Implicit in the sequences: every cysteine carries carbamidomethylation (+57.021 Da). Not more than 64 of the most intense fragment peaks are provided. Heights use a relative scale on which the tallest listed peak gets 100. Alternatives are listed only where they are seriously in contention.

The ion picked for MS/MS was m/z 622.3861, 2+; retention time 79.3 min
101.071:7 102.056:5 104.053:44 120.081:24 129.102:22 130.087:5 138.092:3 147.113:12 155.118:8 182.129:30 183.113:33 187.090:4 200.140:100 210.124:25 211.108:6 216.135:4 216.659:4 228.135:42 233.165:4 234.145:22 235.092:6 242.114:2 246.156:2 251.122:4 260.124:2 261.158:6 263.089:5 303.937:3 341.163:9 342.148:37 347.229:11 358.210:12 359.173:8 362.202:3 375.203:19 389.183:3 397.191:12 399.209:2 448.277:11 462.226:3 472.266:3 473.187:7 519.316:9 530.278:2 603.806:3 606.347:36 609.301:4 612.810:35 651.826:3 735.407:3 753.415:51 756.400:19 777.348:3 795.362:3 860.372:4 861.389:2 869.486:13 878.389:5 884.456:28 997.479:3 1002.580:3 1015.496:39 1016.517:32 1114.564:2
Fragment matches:
y1 +K: 147.113
y2 +N: 261.158
y3 +T: 362.202
y9: 1002.580
y1-H2O: 129.102
y1-NH3: 130.087
Call: KLDLSIIVTNK (90%)
PTMs: none
Theoretical neutral mass: 1242.7547 Da
Precursor mass error: +2.3 ppm
Share of listed intensity explained: 6%
Cleavages seen: 4 of 10
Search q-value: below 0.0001
Probably mixed in: QVMMFSATLSK (2+), giving b2 228.135, y2 234.145, y3 347.229, b3 359.173, y4 448.277, y5 519.316, y6 606.347, y7 753.415, y8 884.456, y9 1015.496, y10 1114.564

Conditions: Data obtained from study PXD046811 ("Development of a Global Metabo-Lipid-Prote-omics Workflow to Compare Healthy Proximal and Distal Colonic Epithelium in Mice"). Sample from Mus musculus. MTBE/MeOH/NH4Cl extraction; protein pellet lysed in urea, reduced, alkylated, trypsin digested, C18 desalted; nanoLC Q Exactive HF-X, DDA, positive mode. Recorded for this sample: genotype: wild type; health: healthy. Digestion was done with trypsin. Setup: Q Exactive HF-X, HCD.